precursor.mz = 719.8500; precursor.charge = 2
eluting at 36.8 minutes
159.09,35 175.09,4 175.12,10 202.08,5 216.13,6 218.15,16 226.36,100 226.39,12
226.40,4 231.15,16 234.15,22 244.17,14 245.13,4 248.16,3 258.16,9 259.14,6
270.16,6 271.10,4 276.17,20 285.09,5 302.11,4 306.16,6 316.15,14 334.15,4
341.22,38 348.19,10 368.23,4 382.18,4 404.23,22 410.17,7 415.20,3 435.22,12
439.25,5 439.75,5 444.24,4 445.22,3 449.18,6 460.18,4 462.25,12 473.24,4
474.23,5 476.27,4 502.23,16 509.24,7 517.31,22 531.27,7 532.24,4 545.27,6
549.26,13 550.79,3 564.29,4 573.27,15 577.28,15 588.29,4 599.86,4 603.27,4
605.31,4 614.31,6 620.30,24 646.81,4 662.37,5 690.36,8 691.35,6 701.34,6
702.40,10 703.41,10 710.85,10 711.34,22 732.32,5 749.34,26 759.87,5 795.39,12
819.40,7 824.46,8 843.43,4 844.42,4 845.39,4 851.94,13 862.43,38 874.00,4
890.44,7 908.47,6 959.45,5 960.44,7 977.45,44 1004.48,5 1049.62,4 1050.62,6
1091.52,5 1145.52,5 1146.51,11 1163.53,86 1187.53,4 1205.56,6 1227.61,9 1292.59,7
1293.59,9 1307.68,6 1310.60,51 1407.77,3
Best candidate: KFWDLEANSNSK
Confidence: almost certain, 99%
Modified residues: none
Elemental formula: C64H95N17O21
Backbone bonds with an ion: 11 of 11
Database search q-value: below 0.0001
Protein: Isoform 5 of Synaptotagmin-like protein 2 (SYTL2, Q9HCH5-7)
Species: Homo sapiens
Precursor neutral mass: 1437.685 Da
Peak annotations: 159.09 imm. W, 202.08 int. NS, 216.13 y2-H2O, 234.15 y2, 258.16 b2-H2O, 259.14 b2-NH3, 276.17 b2, 302.11 int. WD, 306.16 int. FW-CO, 334.15 int. FW, 348.19 y3, 415.20 int. WDL, 435.22 y4, 444.24 b3-H2O, 445.22 b3-NH3, 449.18 int. FWD, 462.25 b3, 532.24 y5-NH3, 549.26 y5, 573.27 y10-H2O(2+), 577.28 b4, 620.30 y6, 662.37 a5, 690.36 b5, 710.85 precursor-H2O(2+), 711.34 precursor-NH3(2+), 732.32 y7-NH3, 749.34 y7, 819.40 b6, 844.42 y8-H2O, 845.39 y8-NH3, 862.43 y8, 890.44 b7, 959.45 y9-H2O, 977.45 y9, 1004.48 b8, 1091.52 b9, 1145.52 y10-H2O, 1146.51 y10-NH3, 1163.53 y10, 1205.56 b10, 1292.59 b11, 1293.59 b11 M+1, 1310.60 y11

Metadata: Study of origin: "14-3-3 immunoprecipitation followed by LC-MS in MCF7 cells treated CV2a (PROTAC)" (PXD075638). The biological source of the sample is Homo sapiens. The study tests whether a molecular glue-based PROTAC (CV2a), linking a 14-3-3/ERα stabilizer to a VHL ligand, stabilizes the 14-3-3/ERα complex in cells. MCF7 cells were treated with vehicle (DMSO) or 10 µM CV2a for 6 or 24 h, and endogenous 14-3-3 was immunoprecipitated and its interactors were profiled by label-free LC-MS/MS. Conditions of this sample: strain: MCF7; material: cells; extract: pan-14-3-3 immunoprecipitation. The digestion used trypsin. MS instrument: Orbitrap Exploris 480 | fragmentation: HCD.